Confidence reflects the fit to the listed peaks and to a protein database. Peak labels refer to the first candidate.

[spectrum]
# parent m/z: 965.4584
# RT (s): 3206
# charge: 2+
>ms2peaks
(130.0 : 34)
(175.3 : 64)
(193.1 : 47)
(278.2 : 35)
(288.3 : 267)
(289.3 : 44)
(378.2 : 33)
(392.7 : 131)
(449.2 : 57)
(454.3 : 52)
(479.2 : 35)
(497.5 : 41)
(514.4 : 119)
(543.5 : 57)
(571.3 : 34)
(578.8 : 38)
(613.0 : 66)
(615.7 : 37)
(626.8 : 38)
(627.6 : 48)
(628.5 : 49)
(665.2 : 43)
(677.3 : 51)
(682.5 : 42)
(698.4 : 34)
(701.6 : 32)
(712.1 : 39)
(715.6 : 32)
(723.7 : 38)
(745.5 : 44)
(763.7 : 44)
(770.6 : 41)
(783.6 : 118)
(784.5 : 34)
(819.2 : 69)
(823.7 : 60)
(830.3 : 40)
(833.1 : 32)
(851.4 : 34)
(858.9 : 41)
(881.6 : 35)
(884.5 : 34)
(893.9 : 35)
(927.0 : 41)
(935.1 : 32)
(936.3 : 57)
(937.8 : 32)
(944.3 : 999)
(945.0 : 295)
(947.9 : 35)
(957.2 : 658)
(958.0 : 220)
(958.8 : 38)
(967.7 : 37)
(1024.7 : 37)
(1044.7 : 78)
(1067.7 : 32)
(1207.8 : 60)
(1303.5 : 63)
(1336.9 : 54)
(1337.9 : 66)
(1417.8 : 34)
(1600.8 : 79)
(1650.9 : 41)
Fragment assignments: y1 +R 175.3 | y2 +L 288.3 | y4 +PE 514.4 | y5 +I 627.6 | y6 +R 783.6 | y9^2 +YYD 613.0 | b3 +[+43.0058]-GYN 378.2 | b4 +A 449.2 | b10 1303.5 | y7-NH3 881.6 | y8-NH3 1044.7 | y9-NH3 1207.8 | b7-H2O 851.4 | y6 13C 784.5
Best candidate: [+43.0058]-GYNAQEYYDRIPELR
Conf.: 90%
Runners-up: nothing close
Calculated mass: 1928.9017 Da
Mass error: +0.3 ppm
Intensity explained: 20%
Bonds covered: 8 of 14
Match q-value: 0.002

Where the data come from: This one is from Homo sapiens. The sample: material: vastus lateralis muscle; clinical group: healthy, physically active; treatment: daily deuterium oxide (D2O) intake; time: day 8 of D2O intake. Protein digestion was performed with trypsin. Acquired on Q Exactive HF with HCD. Expect fragment mass errors of up to 0.5 m/z.